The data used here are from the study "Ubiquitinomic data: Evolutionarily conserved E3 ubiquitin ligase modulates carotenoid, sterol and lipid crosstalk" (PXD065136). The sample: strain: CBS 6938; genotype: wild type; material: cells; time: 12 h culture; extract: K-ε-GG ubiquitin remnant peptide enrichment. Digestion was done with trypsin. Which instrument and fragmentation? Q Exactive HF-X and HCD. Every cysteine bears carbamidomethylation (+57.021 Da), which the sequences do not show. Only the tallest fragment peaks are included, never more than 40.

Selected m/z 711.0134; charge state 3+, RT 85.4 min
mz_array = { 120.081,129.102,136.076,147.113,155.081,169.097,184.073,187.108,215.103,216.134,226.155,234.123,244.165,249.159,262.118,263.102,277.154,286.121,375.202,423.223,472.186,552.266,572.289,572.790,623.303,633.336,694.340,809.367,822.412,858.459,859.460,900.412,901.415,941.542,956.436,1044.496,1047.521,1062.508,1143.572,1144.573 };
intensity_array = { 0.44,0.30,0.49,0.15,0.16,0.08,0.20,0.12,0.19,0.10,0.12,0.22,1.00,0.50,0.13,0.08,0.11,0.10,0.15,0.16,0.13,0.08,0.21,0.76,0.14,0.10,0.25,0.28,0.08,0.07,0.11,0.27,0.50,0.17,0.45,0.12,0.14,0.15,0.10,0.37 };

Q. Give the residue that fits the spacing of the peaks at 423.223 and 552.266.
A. With a residue mass of 129.043, glutamate (E) matches the gap of 129.043.

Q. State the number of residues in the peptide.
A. It contains 19 residues.

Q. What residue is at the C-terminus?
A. The residue is lysine (K).

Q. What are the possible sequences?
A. VDYSKPVADSIFDAAEFEK 99%

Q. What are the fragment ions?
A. 136.08 = immonium Y, 956.44 = y8, 120.08 = immonium F, 129.10 = y1-H2O, 809.37 = y7, 694.34 = y6, 215.10 = b2, 423.22 = y3, 147.11 = y1, 1062.51 = b10, 623.30 = y5, 1044.50 = b10-H2O, 187.11 = a2, 552.27 = y4